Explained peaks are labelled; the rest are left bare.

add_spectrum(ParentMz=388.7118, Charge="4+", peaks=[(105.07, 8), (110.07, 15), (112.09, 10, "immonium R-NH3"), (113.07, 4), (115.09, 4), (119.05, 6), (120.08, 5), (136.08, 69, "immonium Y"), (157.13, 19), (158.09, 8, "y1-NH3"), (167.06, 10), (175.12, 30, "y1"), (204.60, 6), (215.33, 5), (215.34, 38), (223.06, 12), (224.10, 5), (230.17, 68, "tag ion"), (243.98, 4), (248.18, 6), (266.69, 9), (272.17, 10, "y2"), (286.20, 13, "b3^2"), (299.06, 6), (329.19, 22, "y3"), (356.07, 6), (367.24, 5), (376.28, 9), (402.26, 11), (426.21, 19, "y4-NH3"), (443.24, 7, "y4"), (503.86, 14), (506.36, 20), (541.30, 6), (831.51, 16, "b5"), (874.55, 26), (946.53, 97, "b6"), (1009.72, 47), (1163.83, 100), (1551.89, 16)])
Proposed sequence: K[+229.1629]GRPYDYNGPR - fair; else [+229.1629]-KGRPYDYNGPR - speculative
Species: Homo sapiens | Observed mass: 1550.818 Da

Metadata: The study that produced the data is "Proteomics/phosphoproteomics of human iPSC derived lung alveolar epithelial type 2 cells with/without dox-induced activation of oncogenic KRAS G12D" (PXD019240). Taxonomy: Homo sapiens. Sample details: strain: iPSC line with NKX2-1 GFP and SFTPC tdTomato reporters; material: iPSC-derived alveolar epithelial type 2 cells; genotype: doxycycline-inducible KRAS G12D in AAVS1; extract: whole proteome; tmt mix: doxycycline vs vehicle. Proteins were digested with trypsin. The mass spectrometer was Q Exactive HF-X. Multiply charged fragments may be listed at their singly charged m/z, since the data were charge-deconvoluted.